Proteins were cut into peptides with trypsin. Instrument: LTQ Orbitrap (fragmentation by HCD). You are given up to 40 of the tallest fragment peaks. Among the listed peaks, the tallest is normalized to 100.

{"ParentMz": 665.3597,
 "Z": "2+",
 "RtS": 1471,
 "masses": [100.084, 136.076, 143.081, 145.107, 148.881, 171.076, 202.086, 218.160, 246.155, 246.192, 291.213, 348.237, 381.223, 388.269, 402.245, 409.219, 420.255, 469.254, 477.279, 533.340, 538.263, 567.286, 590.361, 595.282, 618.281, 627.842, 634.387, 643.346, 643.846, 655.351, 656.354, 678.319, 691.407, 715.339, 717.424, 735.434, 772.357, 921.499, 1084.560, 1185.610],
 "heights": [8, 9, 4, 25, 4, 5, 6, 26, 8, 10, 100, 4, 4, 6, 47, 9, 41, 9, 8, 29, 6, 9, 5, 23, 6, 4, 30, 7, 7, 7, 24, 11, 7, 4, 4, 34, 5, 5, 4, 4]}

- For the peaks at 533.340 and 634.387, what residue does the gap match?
  Observed difference: 101.047. Matching residue: threonine (T). Residue mass: 101.048.

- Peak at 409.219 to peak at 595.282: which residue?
  A difference of 186.063 is observed; it matches glutamate (E) with carbamidomethylation, residue mass 186.064.

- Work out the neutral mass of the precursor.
  By the relation M = (m/z − 1.00728) × 2, M is 1328.705 Da.

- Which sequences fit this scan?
  - [iTRAQ4plex]-TYE[Carbamidomethyl]TTLEK[iTRAQ4plex] (prob. 90%)

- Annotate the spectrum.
  136.076: imm Y, 145.107: cleaved tag, 218.160: a1, 246.155: b1, 291.213: y1, 381.223: a2, 402.245: y2-H2O, 409.219: b2, 420.255: y2, 533.340: y3, 567.286: a3, 595.282: b3, 634.387: y4, 656.354: parent-H2O++, 678.319: b4-H2O, 717.424: y5-H2O, 735.434: y5, 921.499: y6, 1084.560: y7

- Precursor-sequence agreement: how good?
  The calculated m/z equals 665.3606; accordingly, the error equals -1.4 ppm.